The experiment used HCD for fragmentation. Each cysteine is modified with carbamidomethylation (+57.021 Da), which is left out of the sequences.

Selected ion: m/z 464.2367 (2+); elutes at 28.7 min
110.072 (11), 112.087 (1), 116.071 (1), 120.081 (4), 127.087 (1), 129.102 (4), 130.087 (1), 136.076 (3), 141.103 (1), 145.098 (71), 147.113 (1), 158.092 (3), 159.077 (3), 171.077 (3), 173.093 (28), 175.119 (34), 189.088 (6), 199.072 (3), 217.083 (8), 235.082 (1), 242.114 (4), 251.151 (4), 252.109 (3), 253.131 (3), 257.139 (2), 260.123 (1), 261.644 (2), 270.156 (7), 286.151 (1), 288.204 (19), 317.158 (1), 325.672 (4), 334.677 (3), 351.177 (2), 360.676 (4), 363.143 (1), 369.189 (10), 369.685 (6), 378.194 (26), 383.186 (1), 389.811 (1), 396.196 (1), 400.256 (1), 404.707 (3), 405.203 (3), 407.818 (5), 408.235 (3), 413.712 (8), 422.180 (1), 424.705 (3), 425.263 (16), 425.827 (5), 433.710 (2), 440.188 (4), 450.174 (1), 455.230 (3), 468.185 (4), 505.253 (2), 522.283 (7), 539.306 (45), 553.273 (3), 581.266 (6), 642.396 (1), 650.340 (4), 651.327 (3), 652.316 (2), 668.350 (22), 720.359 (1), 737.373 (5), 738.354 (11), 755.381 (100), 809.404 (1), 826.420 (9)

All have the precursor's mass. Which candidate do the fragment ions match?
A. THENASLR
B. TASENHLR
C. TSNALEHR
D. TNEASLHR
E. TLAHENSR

Option B. In terms of matched b and y ions, the counts are 4 for A, 13 for B, 4 for C, 4 for D and 3 for E.

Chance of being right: 0.99
Interpreted peaks:
175.119: y1
288.204: y2
425.263: y3
539.306: y4
270.156: y4²⁺
668.350: y5
334.677: y5²⁺
755.381: y6
378.194: y6²⁺
826.420: y7
413.712: y7²⁺
173.093: b2
260.123: b3
158.092: y1-NH3
408.235: y3-NH3
522.283: y4-NH3
261.644: y4-NH3²⁺
650.340: y5-H2O
651.327: y5-NH3
325.672: y5-H2O²⁺
737.373: y6-H2O
738.354: y6-NH3
369.189: y6-H2O²⁺
369.685: y6-NH3²⁺
404.707: y7-H2O²⁺
405.203: y7-NH3²⁺
242.114: b3-H2O
145.098: a2
455.230: prec-H2O²⁺
159.077: internal AS
189.088: internal SE-CO
199.072: internal SE-H2O
217.083: internal SE
251.151: internal HL
252.109: internal NH
468.185: internal SENH
110.072: imm H
112.087: imm R-NH3